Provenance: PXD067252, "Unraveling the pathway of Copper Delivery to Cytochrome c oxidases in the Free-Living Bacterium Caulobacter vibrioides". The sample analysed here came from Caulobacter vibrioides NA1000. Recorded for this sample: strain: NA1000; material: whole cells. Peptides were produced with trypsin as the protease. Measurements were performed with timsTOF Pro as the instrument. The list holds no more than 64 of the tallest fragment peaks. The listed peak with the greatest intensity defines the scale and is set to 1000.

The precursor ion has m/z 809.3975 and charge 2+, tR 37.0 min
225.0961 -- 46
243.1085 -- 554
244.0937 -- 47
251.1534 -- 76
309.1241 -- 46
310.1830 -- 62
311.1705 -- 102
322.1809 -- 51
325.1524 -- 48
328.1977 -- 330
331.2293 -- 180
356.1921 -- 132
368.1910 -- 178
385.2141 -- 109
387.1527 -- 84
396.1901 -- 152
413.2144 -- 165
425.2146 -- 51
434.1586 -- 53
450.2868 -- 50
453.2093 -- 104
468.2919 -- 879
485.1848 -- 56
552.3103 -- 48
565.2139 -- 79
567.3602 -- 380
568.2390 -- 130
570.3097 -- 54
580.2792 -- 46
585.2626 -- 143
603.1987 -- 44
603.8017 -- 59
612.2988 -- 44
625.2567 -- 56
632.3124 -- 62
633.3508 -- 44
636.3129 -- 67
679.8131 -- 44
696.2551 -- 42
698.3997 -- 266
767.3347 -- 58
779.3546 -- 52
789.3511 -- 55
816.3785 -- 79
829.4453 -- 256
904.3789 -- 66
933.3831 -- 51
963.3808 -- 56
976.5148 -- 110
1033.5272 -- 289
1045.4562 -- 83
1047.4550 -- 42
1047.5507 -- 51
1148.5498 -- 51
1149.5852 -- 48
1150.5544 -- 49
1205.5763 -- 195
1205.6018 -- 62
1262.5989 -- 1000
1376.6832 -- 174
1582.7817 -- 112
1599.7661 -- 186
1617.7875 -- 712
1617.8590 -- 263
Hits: {"AGNIGGDGFMMVHLAK": 0.99}
Calculated monoisotopic mass: 1616.7803 Da; Mass error: +0.1 ppm; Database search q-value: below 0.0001; From protein: Glutathione hydrolase proenzyme (CCNA_01035, A0A0H3C5B7); Protein positions: 141-156; Species: Caulobacter vibrioides; Precursor neutral mass: 1616.780 Da
Peak labels: 331.23: y3, 468.29: y4, 567.36: y5, 698.40: y6, 829.45: y7, 976.51: y8, 1033.53: y9, 1148.55: y10, 1205.58: y11, 1262.60: y12, 243.11: b3, 356.19: b4, 413.21: b5, 585.26: b7, 789.35: b9, 225.10: b3-H2O, 396.19: b5-NH3, 453.21: b6-NH3, 568.24: b7-NH3, 625.26: b8-NH3, 328.20: a4, 1617.79: precursor